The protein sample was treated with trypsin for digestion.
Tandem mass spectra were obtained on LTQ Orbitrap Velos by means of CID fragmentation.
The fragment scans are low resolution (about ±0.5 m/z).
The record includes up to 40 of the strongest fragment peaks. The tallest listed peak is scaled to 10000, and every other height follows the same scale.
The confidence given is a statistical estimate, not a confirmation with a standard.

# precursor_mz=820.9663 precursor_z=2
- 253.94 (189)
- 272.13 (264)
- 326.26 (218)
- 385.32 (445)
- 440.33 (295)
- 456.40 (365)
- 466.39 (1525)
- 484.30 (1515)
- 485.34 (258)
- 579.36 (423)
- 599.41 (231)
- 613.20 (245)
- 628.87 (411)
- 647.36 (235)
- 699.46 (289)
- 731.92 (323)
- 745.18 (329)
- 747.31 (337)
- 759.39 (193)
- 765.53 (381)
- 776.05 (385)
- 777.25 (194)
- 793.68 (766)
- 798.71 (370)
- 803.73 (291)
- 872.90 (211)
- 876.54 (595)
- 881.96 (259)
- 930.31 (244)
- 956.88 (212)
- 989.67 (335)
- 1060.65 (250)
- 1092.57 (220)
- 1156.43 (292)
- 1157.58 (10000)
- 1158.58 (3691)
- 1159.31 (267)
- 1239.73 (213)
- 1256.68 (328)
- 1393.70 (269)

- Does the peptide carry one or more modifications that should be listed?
  None to report.

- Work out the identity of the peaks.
  876.54 = y8, 989.67 = y9 +I, 1060.65 = y10 +A, 1157.58 = y11 +P, 579.36 = y11^2+, 1256.68 = y12 +V, 628.87 = y12^2+, 272.13 = b3 +GTL, 385.32 = b4 +L, 484.30 = b5 +V, 765.53 = b8 +PAI, 1092.57 = b11 +NVN, 1393.70 = b14 +DSV, 1239.73 = y12-NH3, 466.39 = b5-H2O, 456.40 = a5, 485.34 = b5 isotope, 1158.58 = y11 isotope

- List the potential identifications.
  GTLLVPAINVNDSVTK, probability 99%

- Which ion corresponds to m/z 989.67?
  Identity of m/z 989.67: y9 - the last 9 residues (INVNDSVTK), charge 1+.